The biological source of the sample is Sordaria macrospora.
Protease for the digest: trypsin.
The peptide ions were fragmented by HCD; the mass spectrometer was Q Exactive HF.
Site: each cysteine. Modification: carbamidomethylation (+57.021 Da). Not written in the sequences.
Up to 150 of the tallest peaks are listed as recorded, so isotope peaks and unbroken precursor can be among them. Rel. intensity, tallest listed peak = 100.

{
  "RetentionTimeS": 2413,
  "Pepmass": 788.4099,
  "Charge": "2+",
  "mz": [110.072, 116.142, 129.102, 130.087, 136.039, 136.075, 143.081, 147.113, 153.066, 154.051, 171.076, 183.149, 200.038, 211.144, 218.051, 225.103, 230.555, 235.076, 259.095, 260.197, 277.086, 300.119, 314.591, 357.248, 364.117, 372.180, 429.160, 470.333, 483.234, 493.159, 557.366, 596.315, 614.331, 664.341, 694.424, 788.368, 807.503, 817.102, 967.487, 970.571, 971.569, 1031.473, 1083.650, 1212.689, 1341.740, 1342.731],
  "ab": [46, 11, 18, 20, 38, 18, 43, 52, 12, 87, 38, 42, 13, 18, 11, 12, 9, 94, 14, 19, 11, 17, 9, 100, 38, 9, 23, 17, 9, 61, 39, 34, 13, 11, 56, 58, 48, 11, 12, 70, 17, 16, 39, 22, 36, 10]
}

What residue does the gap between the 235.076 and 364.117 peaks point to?
Spacing 129.041 -> glutamate (E), residue mass 129.043.

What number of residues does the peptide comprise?
Number of residues: 13.

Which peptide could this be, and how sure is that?
SM(+15.99)EEIYLHSLPIK (99%)

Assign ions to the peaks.
Imm-H: 110.072
y1-H2O: 129.102
y1-NH3: 130.087
Imm-Y: 136.075
y1: 147.113
b2-CH4SO: 171.076
internal-LP-CO: 183.149
internal-LP: 211.144
b2: 235.076
y2: 260.197
internal-M(+15.99)E: 277.086
b3-CH4SO: 300.119
y3: 357.248
b3: 364.117
b4-CH4SO: 429.160
y4: 470.333
b4: 493.159
y5: 557.366
y6: 694.424
y7: 807.503
y8: 970.571
y8 13C: 971.569
y9: 1083.650
y10: 1212.689
y11: 1341.740

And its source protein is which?
Small ribosomal subunit protein uS5 (SMACR_07419, A0A8S8ZMB3), residues 62 to 74.

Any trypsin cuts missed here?
No.